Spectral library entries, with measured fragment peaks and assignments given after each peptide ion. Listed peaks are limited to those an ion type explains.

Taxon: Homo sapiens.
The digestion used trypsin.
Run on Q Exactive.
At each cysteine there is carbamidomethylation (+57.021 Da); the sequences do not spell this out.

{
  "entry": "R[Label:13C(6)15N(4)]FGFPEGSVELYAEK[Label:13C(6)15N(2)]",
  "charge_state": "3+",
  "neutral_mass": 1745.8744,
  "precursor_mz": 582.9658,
  "mz_array": [136.0759, 137.1163, 155.1272, 199.1081, 201.1236, 205.0975, 215.1394, 227.1025, 229.1187, 235.1079, 243.1347, 266.1594, 284.1695, 355.2065, 371.2066, 490.2815, 518.2743, 631.3569, 742.3871, 760.3960, 773.3981, 801.3970, 859.4617, 870.4134, 888.4249, 1003.5165],
  "intensity_array": [191, 104, 104, 64, 80, 51, 50, 119, 84, 72, 55, 118, 68, 190, 102, 300, 1000, 130, 61, 213, 56, 101, 50, 120, 98, 69],
  "assignment": ["imm. Y", "y1-H2O", "y1", "PE-CO internal", "VE-CO internal", "FG internal", "EL-CO internal", "PE internal", "VE internal", "YA internal", "EL internal", "y2-H2O", "y2", "y3", "b3", "a4", "b4", "y5", "y6-H2O", "y6", "a7", "b7", "y7", "b8-H2O", "b8", "y9"]
}
Confidence: near certain, 98%